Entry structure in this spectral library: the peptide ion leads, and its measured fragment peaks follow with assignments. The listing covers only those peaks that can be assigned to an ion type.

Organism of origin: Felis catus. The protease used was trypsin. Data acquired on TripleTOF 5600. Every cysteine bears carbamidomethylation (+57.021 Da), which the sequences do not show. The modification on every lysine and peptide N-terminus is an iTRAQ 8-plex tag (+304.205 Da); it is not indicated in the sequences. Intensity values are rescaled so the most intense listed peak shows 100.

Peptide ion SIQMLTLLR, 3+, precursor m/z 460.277
104.053 14 M immonium
158.093 19 y1-NH3
175.118 56 y1
271.178 37 y2-NH3
288.202 17 y2
364.247 12 a1
392.244 100 b1
401.289 14 y3
477.333 17 a2
487.321 19 b2-H2O
502.336 67 y4
505.329 38 b2
615.419 15 y5
633.391 58 b3
746.455 22 y6
Reliability: 0.90